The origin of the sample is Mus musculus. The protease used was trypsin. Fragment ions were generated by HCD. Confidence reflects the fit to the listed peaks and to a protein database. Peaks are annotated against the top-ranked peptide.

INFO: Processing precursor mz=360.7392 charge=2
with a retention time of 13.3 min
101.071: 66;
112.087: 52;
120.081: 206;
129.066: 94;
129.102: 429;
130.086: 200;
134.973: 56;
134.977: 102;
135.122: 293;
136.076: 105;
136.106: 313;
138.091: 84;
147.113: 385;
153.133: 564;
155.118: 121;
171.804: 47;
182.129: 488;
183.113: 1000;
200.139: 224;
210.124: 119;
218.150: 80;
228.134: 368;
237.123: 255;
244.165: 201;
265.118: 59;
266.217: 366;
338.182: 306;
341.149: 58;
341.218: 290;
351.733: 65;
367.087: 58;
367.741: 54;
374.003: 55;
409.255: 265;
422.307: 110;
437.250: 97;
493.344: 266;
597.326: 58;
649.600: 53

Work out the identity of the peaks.
101.071 a1 | 135.122 y1-H2O | 136.106 y1-NH3 | 153.133 y1 | 200.139 a2 | 210.124 b2-H2O | 228.134 b2 | 266.217 y2 | 338.182 b4-H2O | 341.218 AGVI internal | 351.733 precursor-H2O++ | 422.307 y4 | 437.250 b5-H2O | 493.344 y5

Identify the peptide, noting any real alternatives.
1) QVAGVIK(+6.02), probability 98%

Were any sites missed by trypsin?
None present.

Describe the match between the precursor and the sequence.
Calculated m/z: 360.7391; error: +0.2 ppm.